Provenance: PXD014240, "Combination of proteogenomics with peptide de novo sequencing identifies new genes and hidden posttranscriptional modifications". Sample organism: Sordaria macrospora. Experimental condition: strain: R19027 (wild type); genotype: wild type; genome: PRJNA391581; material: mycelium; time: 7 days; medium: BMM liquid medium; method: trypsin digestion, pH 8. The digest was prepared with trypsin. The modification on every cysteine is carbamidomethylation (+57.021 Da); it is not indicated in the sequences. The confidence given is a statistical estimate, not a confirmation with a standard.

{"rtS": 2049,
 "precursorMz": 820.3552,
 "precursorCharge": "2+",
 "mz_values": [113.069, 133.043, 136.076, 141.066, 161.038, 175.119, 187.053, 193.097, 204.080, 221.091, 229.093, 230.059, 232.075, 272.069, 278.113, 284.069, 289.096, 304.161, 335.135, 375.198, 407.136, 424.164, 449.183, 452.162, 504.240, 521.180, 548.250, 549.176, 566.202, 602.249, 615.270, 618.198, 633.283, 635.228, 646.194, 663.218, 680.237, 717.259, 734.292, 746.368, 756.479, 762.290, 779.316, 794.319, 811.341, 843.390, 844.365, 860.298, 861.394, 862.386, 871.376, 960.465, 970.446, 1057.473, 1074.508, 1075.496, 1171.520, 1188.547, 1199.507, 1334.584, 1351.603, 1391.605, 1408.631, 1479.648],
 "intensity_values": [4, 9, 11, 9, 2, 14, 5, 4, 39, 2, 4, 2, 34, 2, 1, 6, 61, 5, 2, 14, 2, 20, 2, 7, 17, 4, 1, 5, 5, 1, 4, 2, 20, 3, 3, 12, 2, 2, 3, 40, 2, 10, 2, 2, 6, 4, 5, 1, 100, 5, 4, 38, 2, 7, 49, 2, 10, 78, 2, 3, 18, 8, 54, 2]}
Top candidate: CAGYNNVDLEEAER (99%)
Precursor mass error: +0.9 ppm | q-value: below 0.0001 | Neutral mass: 1638.696 Da | Order not shown by the fragments: C1-A2
Matched peaks: 133.04 = a1, 136.08 = imm. Y, 175.12 = y1, 193.10 = internal-GY-CO, 204.08 = a2, 221.09 = internal-GY, 229.09 = internal-NN, 232.08 = b2, 278.11 = internal-YN, 289.10 = b3, 304.16 = y2, 335.14 = internal-GYN, 375.20 = y3, 424.16 = a4, 452.16 = b4, 504.24 = y4, 549.18 = b5-NH3, 566.20 = b5, 615.27 = y5-H2O, 633.28 = y5, 663.22 = b6-NH3, 746.37 = y6, 762.29 = b7-NH3, 779.32 = b7, 811.34 = precursor-H2O++, 843.39 = y7-H2O, 844.37 = y7-NH3, 861.39 = y7, 960.47 = y8, 1057.47 = y9-NH3, 1074.51 = y9, 1171.52 = y10-NH3, 1188.55 = y10, 1334.58 = y11-NH3, 1351.60 = y11, 1391.61 = y12-NH3, 1408.63 = y12